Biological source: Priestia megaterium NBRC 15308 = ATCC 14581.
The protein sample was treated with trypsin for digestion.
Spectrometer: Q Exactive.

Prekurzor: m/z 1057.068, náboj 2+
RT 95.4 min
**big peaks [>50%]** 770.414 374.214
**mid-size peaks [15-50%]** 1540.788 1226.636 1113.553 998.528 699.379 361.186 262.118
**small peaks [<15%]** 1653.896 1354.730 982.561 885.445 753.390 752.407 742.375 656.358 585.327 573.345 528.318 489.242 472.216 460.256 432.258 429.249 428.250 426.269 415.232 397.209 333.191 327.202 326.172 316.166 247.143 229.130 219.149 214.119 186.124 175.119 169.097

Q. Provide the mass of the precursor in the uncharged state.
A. Taking the proton mass 1.00728 off the m/z and then multiplying by 2 gives 2112.121 Da.

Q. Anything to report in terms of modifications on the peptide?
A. No.

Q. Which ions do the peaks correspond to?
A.
169.097	int AP
175.119	y1
186.124	int NV-CO
214.119	int NV
219.149	a2
229.130	b2-H2O
247.143	b2
262.118	int FN
326.172	int PID
327.202	int NVL
333.191	a3
361.186	b3
374.214	y4
397.209	int LDAP
428.250	int LGEK
432.258	a4
460.256	b4
472.216	y5-NH3
489.242	y5
573.345	b5
699.379	y7
742.375	b7-NH3
752.407	y8-H2O
753.390	y8-NH3
770.414	y8
885.445	y9
998.528	y10
1113.553	y11
1226.636	y12
1354.730	y13
1540.788	y15

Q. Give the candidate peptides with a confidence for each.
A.
  VFNVLGEKIDLDAPIDAGAR, firm

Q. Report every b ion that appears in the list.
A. b2, b3, b4 and b5.

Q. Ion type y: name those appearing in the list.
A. y1, y4, y5, y7, y8, y9, y10, y11, y12, y13 and y15.

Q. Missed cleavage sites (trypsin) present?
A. The count is 1, after K8.